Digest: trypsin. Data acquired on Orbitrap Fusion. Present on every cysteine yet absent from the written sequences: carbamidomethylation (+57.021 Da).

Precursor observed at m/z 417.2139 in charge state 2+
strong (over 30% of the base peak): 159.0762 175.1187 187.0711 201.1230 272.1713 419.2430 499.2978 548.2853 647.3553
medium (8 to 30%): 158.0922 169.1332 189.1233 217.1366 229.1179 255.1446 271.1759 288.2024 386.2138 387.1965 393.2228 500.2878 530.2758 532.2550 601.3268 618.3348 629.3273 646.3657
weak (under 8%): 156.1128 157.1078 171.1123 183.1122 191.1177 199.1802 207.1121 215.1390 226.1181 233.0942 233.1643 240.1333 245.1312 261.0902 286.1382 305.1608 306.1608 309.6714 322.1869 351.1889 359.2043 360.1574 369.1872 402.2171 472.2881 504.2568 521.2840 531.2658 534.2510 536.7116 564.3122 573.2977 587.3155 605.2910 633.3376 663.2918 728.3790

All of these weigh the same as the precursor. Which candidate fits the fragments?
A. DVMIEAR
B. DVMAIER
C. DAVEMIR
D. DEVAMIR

The peptide is DAVEMIR (C).

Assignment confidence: 0.99
Fragment annotation: 175.1187 is y1, 288.2024 is y2, 419.2430 is y3, 548.2853 is y4, 647.3553 is y5, 187.0711 is b2, 286.1382 is b3, 157.1078 is y1-H2O, 158.0922 is y1-NH3, 271.1759 is y2-NH3, 402.2171 is y3-NH3, 530.2758 is y4-H2O, 351.1889 is y6-NH3(2+), 159.0762 is a2, 171.1123 is internal AV, 201.1230 is internal VE-CO, 217.1366 is internal MI-CO, 229.1179 is internal VE, 233.0942 is internal EM-CO, 245.1312 is internal MI, 261.0902 is internal EM, 360.1574 is internal VEM